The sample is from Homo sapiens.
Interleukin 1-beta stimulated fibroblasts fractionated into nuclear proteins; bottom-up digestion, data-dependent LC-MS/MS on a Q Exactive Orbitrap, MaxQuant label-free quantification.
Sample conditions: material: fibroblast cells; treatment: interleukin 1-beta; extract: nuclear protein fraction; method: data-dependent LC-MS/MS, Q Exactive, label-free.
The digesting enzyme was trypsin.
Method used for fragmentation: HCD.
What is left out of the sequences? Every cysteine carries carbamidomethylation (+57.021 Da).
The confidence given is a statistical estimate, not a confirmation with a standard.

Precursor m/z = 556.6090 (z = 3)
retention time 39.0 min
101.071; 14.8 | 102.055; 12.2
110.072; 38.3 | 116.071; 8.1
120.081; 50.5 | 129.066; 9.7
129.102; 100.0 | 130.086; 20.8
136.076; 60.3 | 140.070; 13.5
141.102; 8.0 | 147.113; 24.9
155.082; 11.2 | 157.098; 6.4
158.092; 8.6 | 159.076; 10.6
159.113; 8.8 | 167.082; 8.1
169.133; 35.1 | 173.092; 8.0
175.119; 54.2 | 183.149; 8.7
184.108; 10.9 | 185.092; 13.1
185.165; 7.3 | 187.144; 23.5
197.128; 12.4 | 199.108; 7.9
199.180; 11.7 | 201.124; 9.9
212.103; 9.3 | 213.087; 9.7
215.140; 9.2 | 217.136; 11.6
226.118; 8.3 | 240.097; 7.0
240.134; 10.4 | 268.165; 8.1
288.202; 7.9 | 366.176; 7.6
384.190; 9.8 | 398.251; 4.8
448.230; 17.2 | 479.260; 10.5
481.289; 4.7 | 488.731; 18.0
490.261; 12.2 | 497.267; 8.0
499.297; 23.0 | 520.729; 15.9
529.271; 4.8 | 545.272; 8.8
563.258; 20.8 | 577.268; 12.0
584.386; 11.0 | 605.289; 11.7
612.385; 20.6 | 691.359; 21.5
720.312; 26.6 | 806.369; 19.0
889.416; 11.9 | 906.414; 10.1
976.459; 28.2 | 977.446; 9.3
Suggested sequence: QTATILSM[+15.9949]DKDCLR - firm
Molecular formula: C67H118N20O25S2
Calculated monoisotopic mass: 1666.8018 Da
Explained intensity: 26%
Protein: GTP-binding protein 1 (GTPBP1, O00178)
Protein positions: 520-533
Species: Homo sapiens
Order not shown by the fragments: Q1-I5, S7-M8
Fragment ions:
m/z 175.119: y1
m/z 691.359: y5
m/z 563.258: y4
m/z 806.369: y6
m/z 488.731: y8-CH4SO(2+)
m/z 448.230: y3
m/z 520.729: y8(2+)
m/z 101.071: a1
m/z 577.268: y9(2+)
m/z 889.416: y7-CH4SO
m/z 384.190: b4-H2O
m/z 213.087: b2-NH3
m/z 212.103: b2-H2O
m/z 977.446: b9
m/z 545.272: y9-CH4SO(2+)
m/z 158.092: y1-NH3
m/z 497.267: b5-H2O
m/z 288.202: y2